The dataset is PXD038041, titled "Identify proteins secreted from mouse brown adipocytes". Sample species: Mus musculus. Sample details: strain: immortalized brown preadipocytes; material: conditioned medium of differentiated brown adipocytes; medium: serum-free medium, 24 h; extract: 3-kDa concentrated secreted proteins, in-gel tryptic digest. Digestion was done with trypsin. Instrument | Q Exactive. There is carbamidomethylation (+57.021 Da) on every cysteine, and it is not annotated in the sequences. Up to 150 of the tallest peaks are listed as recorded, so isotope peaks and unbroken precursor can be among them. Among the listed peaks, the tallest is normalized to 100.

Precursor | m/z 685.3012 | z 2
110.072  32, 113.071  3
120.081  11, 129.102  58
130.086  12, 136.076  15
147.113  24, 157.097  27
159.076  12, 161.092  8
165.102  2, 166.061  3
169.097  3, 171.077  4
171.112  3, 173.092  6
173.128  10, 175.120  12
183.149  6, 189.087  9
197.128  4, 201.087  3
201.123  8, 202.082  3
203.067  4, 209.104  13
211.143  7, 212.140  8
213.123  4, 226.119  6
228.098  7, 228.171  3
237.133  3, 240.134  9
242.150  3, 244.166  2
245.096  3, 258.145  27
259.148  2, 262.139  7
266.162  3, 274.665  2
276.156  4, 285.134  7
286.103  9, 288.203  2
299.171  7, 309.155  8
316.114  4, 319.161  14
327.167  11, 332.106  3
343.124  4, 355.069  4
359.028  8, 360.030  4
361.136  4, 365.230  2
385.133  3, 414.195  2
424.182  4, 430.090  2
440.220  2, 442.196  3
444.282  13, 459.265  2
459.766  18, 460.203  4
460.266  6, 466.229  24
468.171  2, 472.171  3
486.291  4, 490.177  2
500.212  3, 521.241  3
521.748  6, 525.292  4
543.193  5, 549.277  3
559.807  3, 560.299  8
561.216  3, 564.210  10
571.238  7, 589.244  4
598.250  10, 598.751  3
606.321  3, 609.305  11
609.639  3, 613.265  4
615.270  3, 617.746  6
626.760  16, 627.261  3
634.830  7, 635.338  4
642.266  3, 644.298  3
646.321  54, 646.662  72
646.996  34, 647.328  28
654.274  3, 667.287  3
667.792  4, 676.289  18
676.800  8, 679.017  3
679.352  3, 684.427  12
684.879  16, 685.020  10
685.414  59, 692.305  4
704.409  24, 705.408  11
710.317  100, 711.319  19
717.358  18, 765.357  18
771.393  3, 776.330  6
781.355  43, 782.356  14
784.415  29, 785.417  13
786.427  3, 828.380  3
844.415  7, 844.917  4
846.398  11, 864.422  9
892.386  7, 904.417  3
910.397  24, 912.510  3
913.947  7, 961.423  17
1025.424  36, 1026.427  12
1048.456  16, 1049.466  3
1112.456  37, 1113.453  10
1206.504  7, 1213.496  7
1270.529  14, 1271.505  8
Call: VGTSDEAPM(ox)FGDK [99%]
Molecular formula: C57H88N14O23S | Monoisotopic mass: 1368.5867 Da | Error: +0.8 ppm | Cleavages seen: 12 of 12 | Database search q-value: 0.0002 | Protein match: Peptidyl-prolyl cis-trans isomerase FKBP5 (Fkbp5, Q64378) | Location: 40-52 | Taxon: Mus musculus
Fragment annotation:
* 120.081 = immonium F
* 129.102 = a2
* 130.086 = y1-NH3
* 147.113 = y1
* 157.097 = b2
* 159.076 = internal GT
* 161.092 = internal TS-CO
* 169.097 = internal AP
* 171.077 = internal TS-H2O
* 173.092 = internal EA-CO
* 189.087 = internal TS
* 201.087 = internal EA
* 203.067 = internal SD
* 240.134 = b3-H2O
* 245.096 = internal PM(ox)
* 258.145 = b3
* 259.148 = b3 isotope
* 262.139 = y2
* 316.114 = internal DEA
* 319.161 = y3
* 327.167 = b4-H2O
* 332.106 = internal SDE
* 361.136 = internal GTSD
* 442.196 = b5-H2O
* 460.203 = b5
* 466.229 = y4
* 564.210 = internal PM(ox)FGD
* 571.238 = b6-H2O
* 589.244 = b6
* 598.250 = y11-H2O++
* 598.751 = y11-H2O++ isotope
* 613.265 = y5
* 626.760 = y12-H2O++
* 627.261 = y12-H2O++ isotope
* 646.321 = y6-CH4SO
* 647.328 = y6-CH4SO isotope
* 676.289 = p-H2O++
* 692.305 = y6-H2O
* 710.317 = y6
* 711.319 = y6 isotope
* 717.358 = y7-CH4SO
* 781.355 = y7
* 782.356 = y7 isotope
* 846.398 = y8-CH4SO
* 892.386 = y8-H2O
* 910.397 = y8
* 961.423 = y9-CH4SO
* 1025.424 = y9
* 1026.427 = y9 isotope
* 1048.456 = y10-CH4SO
* 1049.466 = y10-CH4SO isotope
* 1112.456 = y10
* 1113.453 = y10 isotope
* 1213.496 = y11
* 1270.529 = y12